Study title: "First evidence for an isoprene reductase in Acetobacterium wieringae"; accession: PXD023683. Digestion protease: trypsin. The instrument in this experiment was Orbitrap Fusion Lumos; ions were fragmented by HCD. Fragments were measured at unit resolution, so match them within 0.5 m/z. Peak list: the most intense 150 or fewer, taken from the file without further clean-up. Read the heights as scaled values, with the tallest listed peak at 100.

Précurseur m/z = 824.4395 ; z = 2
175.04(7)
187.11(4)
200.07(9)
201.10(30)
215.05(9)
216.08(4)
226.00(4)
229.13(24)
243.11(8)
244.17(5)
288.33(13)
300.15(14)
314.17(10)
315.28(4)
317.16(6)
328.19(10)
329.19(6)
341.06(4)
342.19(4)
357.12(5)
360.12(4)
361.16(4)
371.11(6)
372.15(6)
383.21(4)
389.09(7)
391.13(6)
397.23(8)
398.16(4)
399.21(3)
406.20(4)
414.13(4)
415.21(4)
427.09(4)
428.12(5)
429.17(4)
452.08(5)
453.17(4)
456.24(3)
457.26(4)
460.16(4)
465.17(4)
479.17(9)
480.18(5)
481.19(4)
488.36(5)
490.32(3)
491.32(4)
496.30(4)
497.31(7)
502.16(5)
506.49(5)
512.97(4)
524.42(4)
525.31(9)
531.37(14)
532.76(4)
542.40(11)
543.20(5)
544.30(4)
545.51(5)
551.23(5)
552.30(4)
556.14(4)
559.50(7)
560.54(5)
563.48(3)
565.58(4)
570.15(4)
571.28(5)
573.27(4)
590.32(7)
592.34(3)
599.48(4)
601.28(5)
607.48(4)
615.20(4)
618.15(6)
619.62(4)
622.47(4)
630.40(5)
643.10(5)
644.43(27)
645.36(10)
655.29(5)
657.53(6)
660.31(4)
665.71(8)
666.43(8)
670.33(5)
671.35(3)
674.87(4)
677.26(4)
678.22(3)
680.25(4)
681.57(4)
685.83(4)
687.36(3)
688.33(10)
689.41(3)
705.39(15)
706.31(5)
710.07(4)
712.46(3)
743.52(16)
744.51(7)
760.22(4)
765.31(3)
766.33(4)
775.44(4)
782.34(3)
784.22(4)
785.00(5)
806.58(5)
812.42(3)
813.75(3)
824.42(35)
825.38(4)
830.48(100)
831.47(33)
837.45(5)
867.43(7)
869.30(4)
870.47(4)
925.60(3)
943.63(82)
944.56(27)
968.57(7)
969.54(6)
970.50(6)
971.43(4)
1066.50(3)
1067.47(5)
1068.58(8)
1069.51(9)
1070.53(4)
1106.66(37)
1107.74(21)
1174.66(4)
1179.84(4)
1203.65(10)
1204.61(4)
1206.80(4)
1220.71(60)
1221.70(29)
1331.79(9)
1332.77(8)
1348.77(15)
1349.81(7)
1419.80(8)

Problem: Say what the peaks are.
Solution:
| m/z | ion |
|---|---|
| 288.33 | y2 +IR |
| 531.37 | y4 +NE |
| 644.43 | y5 +L |
| 743.52 | y6 +V |
| 830.48 | y7 +S |
| 943.63 | y8 +I |
| 1106.66 | y9 +Y |
| 1220.71 | y10 +N |
| 1348.77 | y11 +Q |
| 1419.80 | y12 +A |
| 229.13 | b2 +DL |
| 300.15 | b3 +A |
| 542.40 | b5 +QN |
| 705.39 | b6 +Y |
| 925.60 | y8-18 |
| 1331.79 | y11-17 |
| 525.31 | b5-17 |
| 687.36 | b6-18 |
| 688.33 | b6-17 |
| 201.10 | a2 |
| 1203.65 | y10-17 or a11 |
| 543.20 | b5+i |
| 645.36 | y5+i |
| 689.41 | b6-17+i |
| 706.31 | b6+i |
| 744.51 | y6+i |
| 831.47 | y7+i |
| 944.56 | y8+i |
| 1107.74 | y9+i |
| 1221.70 | y10+i |
| 1349.81 | y11+i |

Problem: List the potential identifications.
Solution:
1. DLAQNYISVLNEIR, 99%